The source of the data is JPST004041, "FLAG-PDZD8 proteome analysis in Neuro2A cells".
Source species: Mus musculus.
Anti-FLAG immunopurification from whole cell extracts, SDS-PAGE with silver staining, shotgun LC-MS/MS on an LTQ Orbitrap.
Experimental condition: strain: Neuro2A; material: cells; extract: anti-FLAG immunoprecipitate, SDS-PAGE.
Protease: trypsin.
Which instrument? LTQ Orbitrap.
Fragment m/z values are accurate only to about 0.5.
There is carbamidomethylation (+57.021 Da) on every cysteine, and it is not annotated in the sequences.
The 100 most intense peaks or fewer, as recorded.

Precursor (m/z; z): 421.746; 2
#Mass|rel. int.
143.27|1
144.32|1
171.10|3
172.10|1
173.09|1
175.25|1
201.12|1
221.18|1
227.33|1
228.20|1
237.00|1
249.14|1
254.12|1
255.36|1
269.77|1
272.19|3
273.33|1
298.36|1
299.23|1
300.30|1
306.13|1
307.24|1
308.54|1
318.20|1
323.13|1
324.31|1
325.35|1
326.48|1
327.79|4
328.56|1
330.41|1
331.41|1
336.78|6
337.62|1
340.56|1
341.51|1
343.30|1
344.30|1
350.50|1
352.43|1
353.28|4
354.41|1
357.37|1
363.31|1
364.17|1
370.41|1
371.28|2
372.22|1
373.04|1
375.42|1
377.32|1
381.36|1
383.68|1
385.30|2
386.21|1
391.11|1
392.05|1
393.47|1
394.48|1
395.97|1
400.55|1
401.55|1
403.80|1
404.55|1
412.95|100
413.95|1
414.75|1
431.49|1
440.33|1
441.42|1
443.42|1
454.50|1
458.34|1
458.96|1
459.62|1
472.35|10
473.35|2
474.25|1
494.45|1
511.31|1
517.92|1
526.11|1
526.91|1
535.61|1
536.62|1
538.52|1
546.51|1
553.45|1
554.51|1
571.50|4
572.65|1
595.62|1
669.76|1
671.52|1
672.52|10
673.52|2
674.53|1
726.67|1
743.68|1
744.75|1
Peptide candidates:
- LGTWLPR 80%
- AVLTWPR 10%
The fragments do not clearly separate these candidates.
Neutral mass: 841.477 Da
Peaks accounted for, taking the likeliest candidate:
385.30  y3
672.52  y5
336.78  y5++
171.10  b2
327.79  y5-H2O++
412.95  precursor-H2O++
386.21  y3 13C
673.52  y5 13C